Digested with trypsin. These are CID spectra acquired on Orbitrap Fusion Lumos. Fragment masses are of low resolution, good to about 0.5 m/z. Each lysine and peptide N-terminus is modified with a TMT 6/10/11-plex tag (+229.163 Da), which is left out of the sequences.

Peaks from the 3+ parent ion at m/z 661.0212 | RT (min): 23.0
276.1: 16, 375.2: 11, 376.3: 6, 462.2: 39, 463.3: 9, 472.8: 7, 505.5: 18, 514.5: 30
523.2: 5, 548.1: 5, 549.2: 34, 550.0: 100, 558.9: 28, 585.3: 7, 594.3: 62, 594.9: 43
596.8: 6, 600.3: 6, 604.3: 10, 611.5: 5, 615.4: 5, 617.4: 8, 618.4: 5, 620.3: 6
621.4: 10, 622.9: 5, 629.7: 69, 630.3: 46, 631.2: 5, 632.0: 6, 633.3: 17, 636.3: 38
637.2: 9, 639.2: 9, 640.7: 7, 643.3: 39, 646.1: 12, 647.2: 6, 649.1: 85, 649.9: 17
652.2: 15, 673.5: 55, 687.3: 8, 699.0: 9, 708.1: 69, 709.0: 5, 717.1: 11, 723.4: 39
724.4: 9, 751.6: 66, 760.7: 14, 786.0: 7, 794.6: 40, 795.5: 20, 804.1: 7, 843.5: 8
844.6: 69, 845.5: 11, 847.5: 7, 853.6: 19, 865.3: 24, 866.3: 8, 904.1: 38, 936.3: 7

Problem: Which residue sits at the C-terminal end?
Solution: R, that is, arginine.

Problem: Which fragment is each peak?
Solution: 276.1 y2, 375.2 y3, 462.2 y4, 549.2 y5, 636.3 y6, 723.4 y7, 794.6 y8, 865.3 y9, 936.3 y10, 843.5 b7, 558.9 b10++, 594.3 b11++, 629.7 b12++, 673.5 b13++, 717.1 b14++, 760.7 b15++, 804.1 b16++, 853.6 b17++, 904.1 b18++, 514.5 b9-H2O++, 550.0 b10-H2O++, 585.3 b11-H2O++, 708.1 b14-H2O++, 751.6 b15-H2O++, 844.6 b17-H2O++, 463.3 y4 M+1, 637.2 y6 M+1, 724.4 y7 M+1, 795.5 y8 M+1, 866.3 y9 M+1

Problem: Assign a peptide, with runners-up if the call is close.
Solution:
1. VTVGDAATTAAASSSSVTR	99%

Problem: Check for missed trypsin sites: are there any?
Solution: It has none.